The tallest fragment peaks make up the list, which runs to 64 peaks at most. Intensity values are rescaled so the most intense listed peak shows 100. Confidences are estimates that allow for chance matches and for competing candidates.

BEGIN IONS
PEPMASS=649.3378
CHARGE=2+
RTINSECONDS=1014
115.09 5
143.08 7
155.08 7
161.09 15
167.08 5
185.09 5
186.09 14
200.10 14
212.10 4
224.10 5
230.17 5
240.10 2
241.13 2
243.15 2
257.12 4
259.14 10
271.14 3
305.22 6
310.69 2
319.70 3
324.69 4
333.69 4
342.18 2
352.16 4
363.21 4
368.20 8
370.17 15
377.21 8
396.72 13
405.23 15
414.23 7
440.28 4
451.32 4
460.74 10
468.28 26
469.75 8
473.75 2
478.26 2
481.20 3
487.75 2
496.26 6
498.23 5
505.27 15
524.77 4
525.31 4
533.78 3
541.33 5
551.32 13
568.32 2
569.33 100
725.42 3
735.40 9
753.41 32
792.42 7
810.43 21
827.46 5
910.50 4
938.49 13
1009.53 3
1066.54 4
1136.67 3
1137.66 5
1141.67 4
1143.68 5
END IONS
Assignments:
161.09 y2
468.28 b1
569.33 b2
753.41 b4
810.43 b5
938.49 b6
1009.53 b7
1066.54 b8
143.08 y2-H2O
271.14 y4-H2O
551.32 b2-H2O
735.40 b4-H2O
792.42 b5-H2O
440.28 a1
541.33 a2
725.42 a4
910.50 a6
167.08 PS-H2O internal
185.09 PS internal
186.09 GQ internal
200.10 QA internal
257.12 GQA internal
370.17 PSGQ internal
498.23 PSGQAG internal
305.22 cleaved tag
Top candidate: [TMTpro]-YTPSGQAGAAA - very high, 99%
Modifications: a TMTpro tag on the N-terminus; Monoisotopic mass: 1296.6635 Da; Precursor mass error: -1.9 ppm; Share of listed intensity explained: 62%; Bond coverage: 8 of 10; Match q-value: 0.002; Protein match: Fructose-bisphosphate aldolase A (ALDOA, P04075); Protein positions: 343-353; Protein's organism: Homo sapiens; Measured neutral mass: 1296.661 Da

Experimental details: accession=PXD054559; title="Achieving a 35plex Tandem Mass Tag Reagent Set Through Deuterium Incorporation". The biological source of the sample is Homo sapiens. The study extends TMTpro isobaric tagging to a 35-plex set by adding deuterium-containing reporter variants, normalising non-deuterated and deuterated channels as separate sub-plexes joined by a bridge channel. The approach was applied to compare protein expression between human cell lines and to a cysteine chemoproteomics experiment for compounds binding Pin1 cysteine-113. Conditions of this sample: material: cells. Enzyme used for proteolysis: trypsin. The experiment used HCD for fragmentation.